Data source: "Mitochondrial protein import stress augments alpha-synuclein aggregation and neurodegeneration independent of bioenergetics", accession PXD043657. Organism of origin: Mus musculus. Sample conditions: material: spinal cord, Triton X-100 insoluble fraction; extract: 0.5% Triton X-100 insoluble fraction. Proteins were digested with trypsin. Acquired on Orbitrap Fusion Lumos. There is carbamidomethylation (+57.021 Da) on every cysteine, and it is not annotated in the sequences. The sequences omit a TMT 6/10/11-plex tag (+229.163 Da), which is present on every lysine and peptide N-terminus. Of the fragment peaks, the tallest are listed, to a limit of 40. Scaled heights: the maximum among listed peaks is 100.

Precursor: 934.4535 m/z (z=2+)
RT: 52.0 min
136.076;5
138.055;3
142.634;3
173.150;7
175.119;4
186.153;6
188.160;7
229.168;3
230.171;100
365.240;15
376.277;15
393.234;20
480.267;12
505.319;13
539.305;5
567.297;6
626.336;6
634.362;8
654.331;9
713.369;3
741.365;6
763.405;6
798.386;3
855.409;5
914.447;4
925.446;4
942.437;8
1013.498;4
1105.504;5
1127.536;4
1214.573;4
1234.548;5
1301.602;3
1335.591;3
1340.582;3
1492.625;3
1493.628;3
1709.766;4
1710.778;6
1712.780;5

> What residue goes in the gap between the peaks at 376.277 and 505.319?
Between the peaks lies a gap of 129.042, matching glutamate (E), for which the residue mass is 129.043.

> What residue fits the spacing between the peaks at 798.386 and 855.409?
gap=57.023; residue=glycine (G); residue mass=57.021

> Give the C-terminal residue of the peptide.
Residue: lysine (K).

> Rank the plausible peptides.
* YSSSSGGSYEEEK: 99%

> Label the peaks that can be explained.
imm. Y 136.076
cleaved tag 230.171
a1 365.240
y1 376.277
b1 393.234
b2 480.267
y2 505.319
a3 539.305
b3 567.297
a4 626.336
y3 634.362
b4 654.331
a5 713.369
b5 741.365
y4 763.405
b6 798.386
b7 855.409
a8 914.447
parent-H2O^2 925.446
b8 942.437
y6 1013.498
b9 1105.504
y8 1127.536
y9 1214.573
b10 1234.548
y10 1301.602
b12 1492.625
b12 M+1 1493.628

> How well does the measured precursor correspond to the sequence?
Theoretical m/z 934.4517; mass error +1.9 ppm.

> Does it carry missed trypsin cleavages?
Missed cleavages: none.

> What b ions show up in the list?
b1, b2, b3, b4, b5, b6, b7, b8, b9, b10 and b12.